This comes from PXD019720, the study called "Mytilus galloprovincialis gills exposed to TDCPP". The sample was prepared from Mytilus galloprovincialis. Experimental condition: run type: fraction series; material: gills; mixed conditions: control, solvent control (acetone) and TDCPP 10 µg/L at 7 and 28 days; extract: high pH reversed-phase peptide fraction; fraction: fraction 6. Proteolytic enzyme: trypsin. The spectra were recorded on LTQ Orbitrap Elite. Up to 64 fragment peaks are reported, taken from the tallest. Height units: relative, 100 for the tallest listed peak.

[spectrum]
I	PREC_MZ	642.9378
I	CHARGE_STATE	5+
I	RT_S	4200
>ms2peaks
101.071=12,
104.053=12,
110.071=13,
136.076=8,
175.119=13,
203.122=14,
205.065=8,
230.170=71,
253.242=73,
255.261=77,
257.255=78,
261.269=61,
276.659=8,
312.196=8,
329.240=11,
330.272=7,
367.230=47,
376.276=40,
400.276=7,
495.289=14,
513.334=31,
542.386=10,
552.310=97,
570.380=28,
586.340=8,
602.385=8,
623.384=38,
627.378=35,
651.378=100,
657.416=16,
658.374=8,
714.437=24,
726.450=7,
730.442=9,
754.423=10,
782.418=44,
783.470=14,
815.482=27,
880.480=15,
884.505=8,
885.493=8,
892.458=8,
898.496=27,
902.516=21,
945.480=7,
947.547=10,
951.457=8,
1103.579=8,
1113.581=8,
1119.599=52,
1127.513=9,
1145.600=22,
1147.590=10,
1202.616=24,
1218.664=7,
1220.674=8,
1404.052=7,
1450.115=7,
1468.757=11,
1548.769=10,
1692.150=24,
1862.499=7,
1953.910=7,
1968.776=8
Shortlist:
* [TMT6plex]-HQGVMVGM[Oxidation]GQK[TMT6plex]DSYVGDEAQSK[TMT6plex]R, highly likely, 90%
Molecular formula: C127[13C]12H227N36[15N]3O43S2; Precursor mass error: -0.1 ppm; Intensity explained: 41%; Bond coverage: 10 of 22; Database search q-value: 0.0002; Precursor neutral mass: 3209.653 Da; Order not fixed by the main ion series: V6-D12, S13-Y14, G16-D17, E18-K22
Fragment ions: 175.119 is y1, 947.547 is y6, 1119.599 is y8, 1218.664 is y9, 1468.757 is y11, 367.230 is b1, 495.289 is b2, 552.310 is b3, 276.659 is b3^2, 651.378 is b4, 782.418 is b5, 602.385 is y3-NH3, 730.442 is y4-NH3, 623.384 is a4, 754.423 is a5, 658.374 is GQK[TMT6plex]D internal, 101.071 is imm. Q, 104.053 is imm. M, 110.071 is imm. H, 136.076 is imm. Y, 230.170 is cleaved tag